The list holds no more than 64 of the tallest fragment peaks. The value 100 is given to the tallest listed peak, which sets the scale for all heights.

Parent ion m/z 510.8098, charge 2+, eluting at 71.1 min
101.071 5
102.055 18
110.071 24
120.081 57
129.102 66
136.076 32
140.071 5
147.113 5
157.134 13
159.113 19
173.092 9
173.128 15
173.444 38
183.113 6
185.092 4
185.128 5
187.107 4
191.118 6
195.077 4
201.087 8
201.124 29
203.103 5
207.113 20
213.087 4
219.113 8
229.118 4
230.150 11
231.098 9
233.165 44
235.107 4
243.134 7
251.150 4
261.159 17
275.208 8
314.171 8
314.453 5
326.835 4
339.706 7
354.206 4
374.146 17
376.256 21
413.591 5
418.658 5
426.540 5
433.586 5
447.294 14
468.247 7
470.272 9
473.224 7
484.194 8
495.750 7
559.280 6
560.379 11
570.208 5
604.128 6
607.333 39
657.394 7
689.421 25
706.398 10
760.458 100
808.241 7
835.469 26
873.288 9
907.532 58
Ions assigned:
  102.055 Imm-E
  120.081 Imm-F
  129.102 y(1)-H2O
  147.113 y(1)
  233.165 a(2)
  261.159 b(2)
  275.208 y(2)
  314.171 AEL internal
  376.256 y(3)
  447.294 y(4)
  560.379 y(5)
  689.421 y(6)
  760.458 y(7)
  907.532 y(8)
Matches:
1. IFAELATKK | 0.99
Chemical formula: C48H81N11O13
Calculated mass: 1019.6015 Da
Explained intensity: 47%
Cleavages seen: 8 of 8
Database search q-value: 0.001
From protein: Cyclin-dependent kinase 1 (CDK1, P06493)
Species: Homo sapiens
Neutral mass: 1019.605 Da
Stretches of unproven order: none

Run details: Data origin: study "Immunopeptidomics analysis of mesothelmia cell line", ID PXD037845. Organism(s): Homo sapiens. Note that the peptides were measured with no protease digestion. Note that the instrument was Orbitrap Fusion.